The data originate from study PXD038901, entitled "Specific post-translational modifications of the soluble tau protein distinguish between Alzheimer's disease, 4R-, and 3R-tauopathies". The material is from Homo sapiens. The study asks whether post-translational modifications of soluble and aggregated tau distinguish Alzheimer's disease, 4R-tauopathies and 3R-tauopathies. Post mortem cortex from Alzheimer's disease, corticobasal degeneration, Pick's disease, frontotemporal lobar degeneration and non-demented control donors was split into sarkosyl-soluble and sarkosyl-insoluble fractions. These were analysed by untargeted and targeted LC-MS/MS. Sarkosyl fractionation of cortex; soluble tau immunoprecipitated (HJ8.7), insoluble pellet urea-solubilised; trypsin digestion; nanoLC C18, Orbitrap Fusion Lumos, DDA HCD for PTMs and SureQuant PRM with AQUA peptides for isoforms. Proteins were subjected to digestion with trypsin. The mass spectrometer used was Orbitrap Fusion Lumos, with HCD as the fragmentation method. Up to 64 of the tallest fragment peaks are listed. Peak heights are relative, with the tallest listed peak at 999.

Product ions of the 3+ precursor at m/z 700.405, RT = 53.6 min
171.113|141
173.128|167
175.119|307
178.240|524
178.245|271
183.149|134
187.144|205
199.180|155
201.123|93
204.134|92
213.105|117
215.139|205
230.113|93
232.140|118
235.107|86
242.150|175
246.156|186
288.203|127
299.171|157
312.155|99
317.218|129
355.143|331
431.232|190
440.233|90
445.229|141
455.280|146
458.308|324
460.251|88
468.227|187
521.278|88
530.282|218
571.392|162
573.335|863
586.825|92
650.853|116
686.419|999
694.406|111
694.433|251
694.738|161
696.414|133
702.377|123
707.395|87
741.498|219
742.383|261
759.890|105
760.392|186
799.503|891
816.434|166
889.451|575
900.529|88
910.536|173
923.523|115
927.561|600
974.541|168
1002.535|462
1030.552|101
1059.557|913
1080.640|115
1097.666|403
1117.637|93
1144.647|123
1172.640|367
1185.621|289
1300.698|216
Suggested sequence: TQLRNEFIGLQLLDVLAR
Confidence: 0.99
Modifications: none
Chemical formula: C94H159N27O27
Calculated monoisotopic mass: 2098.1899 Da
Explained intensity: 64%
Bond coverage: 12 of 17
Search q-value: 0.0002
Protein: Inverted formin-2 (INF2, Q27J81)
Taxon: Homo sapiens
Measured neutral mass: 2098.193 Da
Order not fixed by the main ion series: T1-Q2, L3-E6, V15-L16
Matched peaks: int IG = 171.113 | y1 = 175.119 | b2 = 230.113 | int QL = 242.150 | y2 = 246.156 | int GLQ = 299.171 | b7++ = 445.229 | y8-H2O++ = 455.280 | y4 = 458.308 | b9-H2O++ = 521.278 | b9++ = 530.282 | y5 = 573.335 | b10++ = 586.825 | b11++ = 650.853 | y6 = 686.419 | precursor-H2O+++ = 694.406 | precursor-H2O+++ isotope = 694.738 | b12++ = 707.395 | b6 = 742.383 | y7 = 799.503 | b7 = 889.451 | y8-NH3 = 910.536 | y8 = 927.561 | a8 = 974.541 | b8 = 1002.535 | b9 = 1059.557 | y10-NH3 = 1080.640 | y10 = 1097.666 | a10 = 1144.647 | b10 = 1172.640 | b11 = 1300.698